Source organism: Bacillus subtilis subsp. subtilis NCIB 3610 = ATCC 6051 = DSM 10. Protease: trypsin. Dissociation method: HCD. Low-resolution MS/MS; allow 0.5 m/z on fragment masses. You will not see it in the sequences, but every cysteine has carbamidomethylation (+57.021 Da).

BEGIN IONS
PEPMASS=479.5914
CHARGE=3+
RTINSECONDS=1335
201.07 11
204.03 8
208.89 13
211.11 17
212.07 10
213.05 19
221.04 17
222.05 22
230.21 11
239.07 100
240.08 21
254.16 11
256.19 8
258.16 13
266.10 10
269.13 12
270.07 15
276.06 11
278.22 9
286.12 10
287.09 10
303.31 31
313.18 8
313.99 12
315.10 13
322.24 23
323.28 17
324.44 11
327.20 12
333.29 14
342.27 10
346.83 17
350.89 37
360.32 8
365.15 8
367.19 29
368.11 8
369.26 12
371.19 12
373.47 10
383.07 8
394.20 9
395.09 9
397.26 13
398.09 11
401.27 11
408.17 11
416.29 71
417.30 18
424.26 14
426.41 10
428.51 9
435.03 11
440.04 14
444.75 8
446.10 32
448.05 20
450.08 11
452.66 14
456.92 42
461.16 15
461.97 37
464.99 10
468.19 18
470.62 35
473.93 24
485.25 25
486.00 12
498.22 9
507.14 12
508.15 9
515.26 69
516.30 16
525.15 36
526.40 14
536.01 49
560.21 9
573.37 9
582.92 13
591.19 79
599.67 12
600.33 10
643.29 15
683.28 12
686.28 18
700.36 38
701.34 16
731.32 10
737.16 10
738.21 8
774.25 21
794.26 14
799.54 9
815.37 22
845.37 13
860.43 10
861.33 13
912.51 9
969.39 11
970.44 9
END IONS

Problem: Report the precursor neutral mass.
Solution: The expression (m/z − 1.00728) × 3 evaluates to 1435.752 Da.

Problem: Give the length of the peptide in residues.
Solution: 13 amino acid residues.

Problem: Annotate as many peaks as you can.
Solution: {"y2": 303.31, "y3": 416.29, "y4": 515.26, "y5": 643.29, "y6": 700.36, "y6^2": 350.89, "y7": 815.37, "y7^2": 408.17, "y8": 912.51, "y8^2": 456.92, "y9": 969.39, "y9^2": 485.25, "y10^2": 536.01, "y12^3": 446.10, "b2": 239.07, "b3": 367.19, "b4": 468.19, "b5": 525.15, "b7": 737.16, "b7^2": 369.26, "b8": 794.26, "b9^2": 461.97, "a2": 211.11, "b3 M+1": 368.11, "y3 M+1": 417.30, "y4 M+1": 516.30, "y6 M+1": 701.34}

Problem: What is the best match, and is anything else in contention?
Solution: THQTGPDGQVIKR
Posterior probability: 99%
Other possibilities: none close